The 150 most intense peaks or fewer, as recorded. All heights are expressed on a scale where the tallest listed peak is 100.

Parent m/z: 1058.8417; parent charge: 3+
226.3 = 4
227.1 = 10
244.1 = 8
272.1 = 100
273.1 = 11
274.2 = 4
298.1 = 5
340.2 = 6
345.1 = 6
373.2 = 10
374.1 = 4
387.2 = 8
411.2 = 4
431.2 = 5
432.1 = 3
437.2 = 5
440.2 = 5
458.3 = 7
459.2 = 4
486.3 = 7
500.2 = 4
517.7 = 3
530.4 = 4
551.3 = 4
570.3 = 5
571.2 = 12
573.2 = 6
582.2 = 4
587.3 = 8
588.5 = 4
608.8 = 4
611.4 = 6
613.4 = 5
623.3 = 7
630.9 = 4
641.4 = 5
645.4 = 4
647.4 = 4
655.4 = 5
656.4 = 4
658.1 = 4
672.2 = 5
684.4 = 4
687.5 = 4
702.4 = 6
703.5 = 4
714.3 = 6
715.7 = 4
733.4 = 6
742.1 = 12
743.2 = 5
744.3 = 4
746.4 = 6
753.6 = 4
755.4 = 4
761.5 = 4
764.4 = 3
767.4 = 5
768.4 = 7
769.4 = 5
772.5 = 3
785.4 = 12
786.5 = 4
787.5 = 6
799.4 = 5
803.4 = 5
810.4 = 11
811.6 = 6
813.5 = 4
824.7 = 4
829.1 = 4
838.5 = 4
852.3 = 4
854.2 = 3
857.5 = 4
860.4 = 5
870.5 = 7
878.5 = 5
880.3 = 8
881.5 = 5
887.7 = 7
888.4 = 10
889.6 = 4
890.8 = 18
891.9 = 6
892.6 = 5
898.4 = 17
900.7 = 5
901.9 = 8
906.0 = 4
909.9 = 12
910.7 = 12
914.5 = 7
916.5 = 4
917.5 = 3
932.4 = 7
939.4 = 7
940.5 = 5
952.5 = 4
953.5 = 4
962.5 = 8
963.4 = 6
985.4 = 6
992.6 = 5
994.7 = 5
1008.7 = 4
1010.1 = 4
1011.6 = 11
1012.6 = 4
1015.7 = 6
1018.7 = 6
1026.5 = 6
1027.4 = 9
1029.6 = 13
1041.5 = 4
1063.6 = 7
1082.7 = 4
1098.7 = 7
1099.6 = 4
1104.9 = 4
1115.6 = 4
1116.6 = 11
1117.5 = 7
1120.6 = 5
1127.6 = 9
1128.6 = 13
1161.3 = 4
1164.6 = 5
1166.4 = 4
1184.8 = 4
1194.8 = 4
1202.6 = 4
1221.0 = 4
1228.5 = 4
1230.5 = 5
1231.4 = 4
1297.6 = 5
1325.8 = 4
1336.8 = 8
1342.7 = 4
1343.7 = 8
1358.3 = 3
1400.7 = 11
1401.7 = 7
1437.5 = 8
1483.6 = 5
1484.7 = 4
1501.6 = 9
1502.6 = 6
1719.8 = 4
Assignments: [(272.1, "y2 +PR"), (387.2, "y3 +D"), (647.4, "y5 +M[Oxidation]L"), (810.4, "y6 +Y"), (939.4, "y7 +E"), (1026.5, "y8 +S"), (1127.6, "y9 +T"), (1228.5, "y10 +T"), (1343.7, "y11 +D"), (1400.7, "y12 +G"), (1501.6, "y13 +T"), (1719.8, "y15 +AF"), (860.4, "y15 2+"), (244.1, "b3 +SGV"), (373.2, "b4 +E"), (486.3, "b5 +I"), (587.3, "b6 +T"), (702.4, "b7 +D"), (803.4, "b8 +T"), (1029.6, "b10 +IL"), (1116.6, "b11 +S"), (1342.7, "b13 +PE"), (1483.6, "y13-H2O"), (227.1, "b3-NH3"), (684.4, "b7-H2O"), (785.4, "b8-H2O"), (898.4, "b9-H2O"), (1011.6, "b10-H2O"), (888.4, "b17 2+ or a9"), (588.5, "b6 M+1"), (786.5, "b8-H2O M+1"), (811.6, "y6 M+1"), (940.5, "y7 M+1"), (1012.6, "b10-H2O M+1"), (1117.5, "b11 M+1"), (1502.6, "y13 M+1")]
Best candidate: SGVEITDTILSPEIAFTGDTTSEYM[Oxidation]LDPR, 0.99
Mods: oxidation on M25 | Precursor error: +2.2 ppm | Intensity explained: 37% | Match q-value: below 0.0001 | Precursor neutral mass: 3173.503 Da

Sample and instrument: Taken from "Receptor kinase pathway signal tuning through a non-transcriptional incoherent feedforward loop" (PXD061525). This sample is of Arabidopsis thaliana origin. The peptides come from proteins digested with trypsin. Spectra were acquired on Orbitrap Fusion. Fragment m/z values are accurate only to about 0.5.